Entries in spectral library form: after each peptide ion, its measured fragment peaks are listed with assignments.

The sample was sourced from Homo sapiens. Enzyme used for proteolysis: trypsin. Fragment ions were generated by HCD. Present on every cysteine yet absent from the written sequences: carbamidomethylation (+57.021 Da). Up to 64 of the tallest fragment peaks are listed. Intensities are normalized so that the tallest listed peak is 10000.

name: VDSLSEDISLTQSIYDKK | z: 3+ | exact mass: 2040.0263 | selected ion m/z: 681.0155
# mass, Abund, Ion
129.102, 4517, y1-H2O
130.086, 723, y1-NH3
136.076, 644, Y immonium
143.118, 1208, 
147.113, 1674, y1
169.097, 8848, 
173.128, 6704, internal SL-CO
187.108, 5762, a2
189.087, 1102, internal SE-CO
199.071, 1334, internal SE-H2O
201.123, 5566, internal SL
203.066, 1624, internal DS
215.103, 10000, b2
217.082, 2634, internal SE
226.119, 677, 
244.129, 671, internal DK
245.076, 1398, internal ED
257.197, 755, y2-H2O
262.140, 1252, 
270.145, 2515, 
275.208, 5693, y2
283.139, 702, 
284.125, 4270, b3-H2O
298.140, 2649, 
302.134, 3350, b3
332.108, 7700, internal SED
351.202, 749, 
369.212, 3352, 
385.171, 648, 
390.234, 1945, y3
407.196, 637, 
412.219, 1283, 
417.198, 1271, internal SLSE
425.203, 1840, 
427.182, 1209, 
431.150, 729, 
445.193, 1674, internal LSED
468.211, 646, 
496.205, 737, 
514.215, 2360, 
532.228, 1686, 
553.300, 3406, y4
625.318, 1617, 
627.302, 1154, 
648.363, 1521, y11 2+
666.380, 1532, y5
705.882, 657, y12 2+
714.329, 1196, 
753.411, 3325, y6
770.402, 1181, y13 2+
813.915, 4924, y14 2+
854.428, 1997, 
864.443, 1548, y7-NH3
870.462, 663, y15 2+
874.415, 2295, 
881.468, 1772, y7
913.969, 1373, y16 2+
971.488, 1455, y17 2+
982.517, 6899, y8
1054.548, 742, 
1095.595, 2747, y9
1182.636, 7983, y10
1410.755, 1152, y12
1626.787, 1066, 
Match probability: 99%

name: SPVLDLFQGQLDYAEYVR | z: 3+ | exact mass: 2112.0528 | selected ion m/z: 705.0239
# mass, Abund, Ion
101.072, 2783, Q immonium
104.053, 538, 
110.072, 1483, 
120.081, 8379, F immonium
129.066, 1052, 
129.103, 914, 
130.066, 583, 
136.076, 5376, Y immonium
143.118, 514, 
147.113, 713, 
157.098, 1188, a2
159.092, 814, 
169.061, 750, 
169.134, 767, internal PV-CO
175.119, 3074, y1
183.150, 829, 
185.093, 1070, b2
185.165, 639, internal VL-CO
186.088, 2395, internal QG
197.129, 1305, internal PV
199.181, 560, 
201.088, 808, internal AE
201.124, 895, internal LD-CO
213.160, 526, internal VL
215.139, 662, 
221.769, 1422, 
228.135, 693, 
229.119, 1002, internal LD
233.095, 659, 
235.108, 539, internal YA
251.103, 862, 
274.188, 785, y2
276.135, 984, internal FQ
284.160, 2335, b3
297.120, 827, 
310.213, 524, internal PVL
397.173, 605, 
397.244, 924, b4
425.241, 1846, internal PVLD
437.251, 2698, y3
450.745, 699, 
456.251, 529, 
494.263, 738, b5-H2O
512.273, 2954, b5
566.295, 3274, y4
569.782, 638, y9-H2O 2+
597.362, 1337, a6
607.345, 1245, b6-H2O
616.342, 775, 
625.357, 5234, b6
637.331, 6426, y5
662.317, 539, y11-H2O 2+
744.429, 677, a7
754.413, 618, b7-H2O
772.425, 2495, b7
800.394, 7368, y6
900.485, 1181, b8
911.496, 1068, 
915.422, 10000, y7
957.517, 576, 
1028.506, 5034, y8
1085.562, 1055, b10
1196.565, 905, y10-NH3
1213.588, 1807, y10
Match probability: 99%

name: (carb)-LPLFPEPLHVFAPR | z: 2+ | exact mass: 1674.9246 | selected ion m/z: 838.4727
# mass, Abund, Ion
110.072, 607, H immonium
120.081, 1490, F immonium
129.103, 645, a1
130.065, 249, 
130.086, 214, 
136.076, 685, 
147.113, 367, 
155.082, 431, 
157.097, 363, b1
159.092, 457, 
175.119, 276, y1
183.149, 3279, internal PL-CO
199.108, 356, internal PE-CO
201.124, 224, 
211.144, 6001, internal PL
217.134, 235, internal FP-CO
227.103, 545, internal PE
237.123, 336, 
245.129, 232, internal FP
254.150, 3640, b2
268.166, 252, 
272.172, 460, y2
306.218, 203, 
324.228, 1010, 
330.217, 645, 
339.239, 661, a3
343.208, 352, y3
350.208, 438, 
358.213, 2529, internal PLF
363.706, 308, 
367.234, 2003, b3
374.170, 279, internal FPE
443.302, 638, 
465.771, 320, 
468.775, 1340, y8 2+
471.297, 525, 
490.278, 707, y4
524.294, 242, y9-H2O 2+
574.294, 199, 
581.822, 2014, y10 2+
584.308, 357, internal PLFPE
589.348, 547, y5
607.313, 296, 
655.357, 2262, y11 2+
684.298, 213, 
685.359, 322, 
720.399, 363, 
726.405, 674, y6
760.425, 1893, y13 2+
760.926, 2039, y13 2+ M+1
816.966, 584, 
817.473, 652, 
833.488, 216, 
930.534, 1747, 
936.542, 2742, y8
970.450, 260, 
1065.586, 578, y9
1145.619, 250, y10-NH3
1162.637, 10000, y10
1197.692, 432, 
1288.704, 206, 
1309.706, 1149, y11
1352.690, 208, 
1422.794, 273, y12
Match probability: 99%

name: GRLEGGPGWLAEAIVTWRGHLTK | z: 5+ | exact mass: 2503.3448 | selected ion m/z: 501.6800
# mass, Abund, Ion
129.103, 695, y1-H2O
130.066, 1730, 
132.081, 1230, 
147.113, 726, y1
155.082, 696, internal GP
157.134, 2208, internal LA-CO
159.059, 729, 
159.092, 6519, W immonium
173.093, 2764, internal AE-CO
185.129, 1471, internal LA
187.087, 1230, 
197.104, 757, b2-NH3
201.088, 3938, internal AE
214.130, 738, b2
216.114, 565, internal GW-CO
244.108, 1797, internal GW
248.161, 2534, y2
272.124, 1628, internal AEA
272.173, 7075, 
314.170, 1290, internal LAE
341.163, 1797, internal PGW
366.547, 740, y9 3+
376.204, 556, 
385.208, 737, internal LAEA
385.282, 1079, 
441.732, 3193, 
446.728, 556, b9-H2O 2+
449.259, 1138, y7 2+
454.248, 609, internal PGWL
455.731, 2365, b9 2+
456.247, 2263, 
465.261, 606, 
476.263, 535, 
491.278, 710, 
498.776, 561, 
499.782, 7759, y8 2+
499.848, 567, 
512.276, 2133, b10 2+
540.310, 722, y9-H2O 2+
540.809, 1177, 
542.306, 1985, a6
549.317, 10000, y9 2+
552.291, 532, b6-H2O
555.321, 515, y5
568.819, 594, 
570.303, 8086, b6
596.853, 553, y10-H2O 2+
605.859, 5190, y10 2+
641.377, 7534, y11 2+
696.893, 1785, y12-H2O 2+
697.389, 1985, y12-NH3 2+
705.897, 6211, y12 2+
724.375, 6040, b8
741.415, 4517, y13 2+
774.345, 1729, 
797.956, 1917, y14 2+
798.461, 2069, y14 2+ M+1
882.463, 752, a9
894.488, 510, 
910.452, 3865, b9
998.555, 1953, y8
1097.625, 1583, y9
1098.646, 753, 
1858.081, 522, 
Match probability: 99%

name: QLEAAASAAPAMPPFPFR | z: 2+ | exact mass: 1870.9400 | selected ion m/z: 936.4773
# mass, Abund, Ion
119.659, 235, 
138.932, 217, 
144.063, 360, 
145.907, 212, 
163.617, 273, 
182.275, 223, 
186.597, 241, 
197.127, 697, 
214.155, 806, a2
232.061, 4470, 
242.151, 684, b2
248.035, 416, 
292.279, 332, 
294.951, 452, 
301.148, 359, internal AAAS
354.167, 822, b3-NH3
371.192, 656, b3
418.497, 354, 
419.239, 636, y3
424.218, 480, b4-H2O
425.203, 2252, b4-NH3
443.233, 384, 
496.240, 2014, b5-NH3
509.992, 770, 
513.269, 1323, b5
554.854, 357, 
566.288, 433, b6-H2O
567.277, 776, b6-NH3
582.290, 544, 
637.294, 501, 
653.324, 1573, b7-H2O
668.887, 444, 
743.372, 703, 
760.411, 5000, y6
892.453, 562, b10-H2O
916.135, 628, 
922.918, 465, 
927.471, 500, prec-H2O 2+
1059.540, 10000, y9
1130.582, 3977, y10
1201.621, 2362, y11
1288.657, 3669, y12
1289.643, 2637, b14-NH3
1359.680, 3059, y13
1360.687, 3093, y13 M+1
1430.724, 1512, y14
1490.974, 540, 
Match probability: 99%